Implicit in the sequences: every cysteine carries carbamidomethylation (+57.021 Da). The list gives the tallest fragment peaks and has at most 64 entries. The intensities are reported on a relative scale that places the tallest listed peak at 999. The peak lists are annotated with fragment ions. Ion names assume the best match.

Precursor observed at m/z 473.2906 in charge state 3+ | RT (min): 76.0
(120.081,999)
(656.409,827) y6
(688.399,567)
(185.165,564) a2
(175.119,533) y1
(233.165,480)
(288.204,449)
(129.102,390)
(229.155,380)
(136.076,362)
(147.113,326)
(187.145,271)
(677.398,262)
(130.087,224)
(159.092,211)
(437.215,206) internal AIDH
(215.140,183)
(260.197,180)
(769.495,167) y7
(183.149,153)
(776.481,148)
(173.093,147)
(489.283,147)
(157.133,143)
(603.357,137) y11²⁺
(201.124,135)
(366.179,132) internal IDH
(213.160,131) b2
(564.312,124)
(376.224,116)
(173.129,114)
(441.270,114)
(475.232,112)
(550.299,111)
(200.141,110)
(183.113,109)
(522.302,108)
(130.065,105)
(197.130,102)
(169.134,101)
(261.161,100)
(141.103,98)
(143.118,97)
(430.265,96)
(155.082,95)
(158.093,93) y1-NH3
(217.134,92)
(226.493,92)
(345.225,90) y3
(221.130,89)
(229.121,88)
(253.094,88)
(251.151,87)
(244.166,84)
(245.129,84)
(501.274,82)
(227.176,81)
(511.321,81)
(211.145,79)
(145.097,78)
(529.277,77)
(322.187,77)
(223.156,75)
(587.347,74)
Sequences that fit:
- VIAIDHLPTLVAR, 90%
Mods: none
Monoisotopic mass: 1416.8453 Da
Mass error: +3.3 ppm
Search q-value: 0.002
Neutral mass: 1416.850 Da
Order taken from the database: V1-I2, A3-H6, P8-L10, V11-A12

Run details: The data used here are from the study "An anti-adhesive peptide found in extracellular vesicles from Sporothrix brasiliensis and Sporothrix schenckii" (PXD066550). The material is from Sporothrix sp. Protein digestion was performed with trypsin. The spectra come from Orbitrap Exploris 480, and fragmentation was by HCD.